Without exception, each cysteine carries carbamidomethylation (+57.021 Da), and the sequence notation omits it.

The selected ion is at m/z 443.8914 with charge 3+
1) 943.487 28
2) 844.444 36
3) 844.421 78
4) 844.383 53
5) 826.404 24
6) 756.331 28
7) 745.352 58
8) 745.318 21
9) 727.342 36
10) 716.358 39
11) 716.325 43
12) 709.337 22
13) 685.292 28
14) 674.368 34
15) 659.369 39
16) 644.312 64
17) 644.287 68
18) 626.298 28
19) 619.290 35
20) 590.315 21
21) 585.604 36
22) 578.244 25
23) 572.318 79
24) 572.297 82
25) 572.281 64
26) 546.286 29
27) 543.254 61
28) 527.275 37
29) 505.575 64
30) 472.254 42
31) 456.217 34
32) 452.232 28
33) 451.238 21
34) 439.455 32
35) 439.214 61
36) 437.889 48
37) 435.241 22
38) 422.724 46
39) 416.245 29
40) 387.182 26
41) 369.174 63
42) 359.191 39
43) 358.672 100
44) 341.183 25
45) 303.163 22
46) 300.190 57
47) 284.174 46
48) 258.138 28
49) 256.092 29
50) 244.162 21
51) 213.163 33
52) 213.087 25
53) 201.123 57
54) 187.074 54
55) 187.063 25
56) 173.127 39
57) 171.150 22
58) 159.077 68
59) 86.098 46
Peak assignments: 284.174: y2 +HK, 456.217: y4 +GD, 543.254: y5 +S, 644.287: y6 +T, 745.352: y7 +T, 844.421: y8 +V, 943.487: y9 +V, 472.254: y9++, 572.297: y11++ +SL, 187.074: b2 +DA, 387.182: b4 +SL, 626.298: y6-H2O, 727.342: y7-H2O, 826.404: y8-H2O, 256.092: b3-H2O, 369.174: b4-H2O, 159.077: a2, 359.191: a4, 437.889: precursor-H2O+++, 300.190: int SLV, 86.098: immonium L/I
What it could be:
1) DASLVVTTSGDHK [99%]
Molecular formula: C55H92N16O22; Monoisotopic mass: 1328.6572 Da; Share of listed intensity explained: 41%; Bond coverage: 8 of 12; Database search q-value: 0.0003

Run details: The sample originates from Homo sapiens. Recorded for this sample: strain: 201B7 induced pluripotent stem cell line (passage 32); material: cell lysate tryptic digest. Peptides were generated by digestion with trypsin. Analysis was carried out on TripleTOF 5600.